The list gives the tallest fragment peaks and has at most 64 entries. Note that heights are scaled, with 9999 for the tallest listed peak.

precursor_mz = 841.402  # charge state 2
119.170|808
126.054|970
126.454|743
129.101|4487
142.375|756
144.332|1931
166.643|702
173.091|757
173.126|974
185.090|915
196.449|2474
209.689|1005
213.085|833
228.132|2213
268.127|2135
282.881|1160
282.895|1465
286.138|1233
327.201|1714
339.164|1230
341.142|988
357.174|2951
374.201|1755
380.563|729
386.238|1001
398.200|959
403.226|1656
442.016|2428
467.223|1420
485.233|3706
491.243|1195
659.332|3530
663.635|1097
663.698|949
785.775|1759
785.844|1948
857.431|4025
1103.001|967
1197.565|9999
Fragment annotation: 1197.565: y12 | 129.101: y1-H2O | 857.431: y9 | 485.233: b5 | 659.332: y7 | 357.174: b4 | 268.127: b3-H2O | 467.223: b5-H2O | 286.138: b3 | 339.164: b4-H2O | 491.243: y5 | 341.142: int. PEN | 398.200: int. PTAQ | 185.090: b2 | 173.091: int. TA
Possible identities:
* SPTAQPENPTPAAGSEK, high, 90%
PTMs: none
Calculated monoisotopic mass: 1680.7955 Da
Explained intensity: 55%

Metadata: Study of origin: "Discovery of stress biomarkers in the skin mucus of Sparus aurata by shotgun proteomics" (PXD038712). The sample under study is from Sparus aurata. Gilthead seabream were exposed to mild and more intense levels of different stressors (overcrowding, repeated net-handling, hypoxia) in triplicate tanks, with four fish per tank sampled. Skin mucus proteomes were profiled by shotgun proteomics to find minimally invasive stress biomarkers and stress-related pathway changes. Conditions of this sample: material: skin mucus; treatment: hypoxia. Proteolytic enzyme: trypsin. Instrument used: Q Exactive.